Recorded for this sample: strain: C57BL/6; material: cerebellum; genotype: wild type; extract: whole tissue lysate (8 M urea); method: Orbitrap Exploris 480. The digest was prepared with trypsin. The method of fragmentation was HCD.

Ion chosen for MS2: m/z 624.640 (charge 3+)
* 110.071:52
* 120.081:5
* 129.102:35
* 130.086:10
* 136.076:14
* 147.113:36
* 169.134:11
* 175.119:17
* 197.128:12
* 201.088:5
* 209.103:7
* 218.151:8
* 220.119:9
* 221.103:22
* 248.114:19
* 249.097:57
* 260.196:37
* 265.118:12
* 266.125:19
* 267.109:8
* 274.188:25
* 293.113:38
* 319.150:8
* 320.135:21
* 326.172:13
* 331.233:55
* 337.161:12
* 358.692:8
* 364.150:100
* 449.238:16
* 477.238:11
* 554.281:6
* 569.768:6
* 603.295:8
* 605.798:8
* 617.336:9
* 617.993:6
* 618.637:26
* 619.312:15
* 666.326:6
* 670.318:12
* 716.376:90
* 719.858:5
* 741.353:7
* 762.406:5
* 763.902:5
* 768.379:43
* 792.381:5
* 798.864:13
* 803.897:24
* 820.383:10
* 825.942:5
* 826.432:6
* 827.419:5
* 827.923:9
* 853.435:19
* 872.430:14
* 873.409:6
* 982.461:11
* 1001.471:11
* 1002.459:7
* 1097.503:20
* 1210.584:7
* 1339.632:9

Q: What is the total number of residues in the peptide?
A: The peptide is 16 residues long.

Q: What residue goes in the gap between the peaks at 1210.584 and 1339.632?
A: The difference is 129.048, which corresponds to glutamate (E), residue mass 129.043.

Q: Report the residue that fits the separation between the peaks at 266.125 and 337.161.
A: The distance between the peaks is 71.036, which fits the residue mass of alanine (A), 71.037.

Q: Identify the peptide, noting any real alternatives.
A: QHAPVEIDEHPCIEVR (prob. 0.99)

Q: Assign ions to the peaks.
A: 110.071: imm H, 169.134: PV-CO internal, 175.119: y1, 197.128: PV internal, 209.103: HA internal, 248.114: b2-H2O, 249.097: b2-NH3, 266.125: b2, 267.109: EH internal, 274.188: y2, 319.150: b3-H2O, 320.135: b3-NH3, 326.172: PVE internal, 337.161: b3, 358.692: y6^2, 554.281: PVEID internal, 569.768: b10-H2O^2, 605.798: y10^2, 618.637: precursor-H2O^3, 670.318: y11^2, 716.376: y6, 719.858: y12^2, 768.379: y13^2, 803.897: y14^2, 853.435: y7, 872.430: y15^2, 873.409: b8-NH3, 1001.471: b9-H2O, 1002.459: b9-NH3, 1097.503: y9, 1210.584: y10, 1339.632: y11

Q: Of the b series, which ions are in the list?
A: b2 and b3.

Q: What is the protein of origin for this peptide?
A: Ankyrin-2 (Ank2, Q8C8R3, Mus musculus), residues 1571 to 1586.